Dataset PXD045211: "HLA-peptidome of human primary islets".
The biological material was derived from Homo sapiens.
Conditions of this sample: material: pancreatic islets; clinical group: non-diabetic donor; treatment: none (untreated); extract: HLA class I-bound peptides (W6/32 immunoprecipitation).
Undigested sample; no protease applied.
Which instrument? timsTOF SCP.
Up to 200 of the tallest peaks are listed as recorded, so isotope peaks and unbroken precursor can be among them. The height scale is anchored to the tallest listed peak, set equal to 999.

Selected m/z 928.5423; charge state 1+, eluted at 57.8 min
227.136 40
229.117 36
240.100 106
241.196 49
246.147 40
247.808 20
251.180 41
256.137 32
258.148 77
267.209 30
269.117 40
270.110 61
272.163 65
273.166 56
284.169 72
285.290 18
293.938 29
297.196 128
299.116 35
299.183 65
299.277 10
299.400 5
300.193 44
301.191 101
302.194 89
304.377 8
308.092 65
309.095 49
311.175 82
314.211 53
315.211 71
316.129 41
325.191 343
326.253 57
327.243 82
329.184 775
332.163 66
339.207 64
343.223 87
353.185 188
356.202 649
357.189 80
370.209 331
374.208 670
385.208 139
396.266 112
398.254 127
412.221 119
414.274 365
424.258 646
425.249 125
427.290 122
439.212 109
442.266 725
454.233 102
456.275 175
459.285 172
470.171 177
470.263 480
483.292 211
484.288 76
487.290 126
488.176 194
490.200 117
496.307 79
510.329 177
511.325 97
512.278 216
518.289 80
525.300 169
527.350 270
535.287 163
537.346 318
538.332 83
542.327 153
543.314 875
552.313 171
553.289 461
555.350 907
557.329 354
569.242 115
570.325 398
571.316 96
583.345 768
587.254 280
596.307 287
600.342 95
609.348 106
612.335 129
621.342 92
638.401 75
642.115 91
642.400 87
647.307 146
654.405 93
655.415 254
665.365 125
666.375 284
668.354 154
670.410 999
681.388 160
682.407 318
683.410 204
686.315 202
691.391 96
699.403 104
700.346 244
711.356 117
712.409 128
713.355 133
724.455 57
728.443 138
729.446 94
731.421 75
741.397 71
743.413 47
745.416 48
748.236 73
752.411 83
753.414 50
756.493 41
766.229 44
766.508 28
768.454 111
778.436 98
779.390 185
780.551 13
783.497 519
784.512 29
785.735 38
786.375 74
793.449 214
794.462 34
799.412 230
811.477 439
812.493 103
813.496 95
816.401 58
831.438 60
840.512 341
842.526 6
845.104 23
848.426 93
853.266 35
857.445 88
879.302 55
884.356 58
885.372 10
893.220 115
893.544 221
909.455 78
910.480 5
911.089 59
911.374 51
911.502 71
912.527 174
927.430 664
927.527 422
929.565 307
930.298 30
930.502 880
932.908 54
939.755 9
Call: SLGAILQQV - secure
PTMs: none; Calculated mass: 927.5389 Da; Precursor mass error: -4.2 ppm; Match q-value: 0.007; From protein: RNA polymerase II elongation factor ELL2 (ELL2, O00472); Organism: Homo sapiens; Order taken from the database: S1-L2
Peak labels:
246.15 → y2 +QV
374.21 → y3 +Q
487.29 → y4 +L
728.44 → y7 +GAI
258.15 → b3 +SLG
329.18 → b4 +A
442.27 → b5 +I
555.35 → b6 +L
811.48 → b8 +QQ
356.20 → y3-H2O
470.26 → y4-NH3
583.35 → y5-NH3
311.18 → b4-H2O
424.26 → b5-H2O
537.35 → b6-H2O
666.38 → b7-NH3
793.45 → b8-H2O
794.46 → b8-NH3
301.19 → a4
414.27 → a5
370.21 → int. LQQ
483.29 → int. ILQQ
484.29 → int. ILQQ 13C
729.45 → y7 13C
812.49 → b8 13C
813.50 → b8 13C2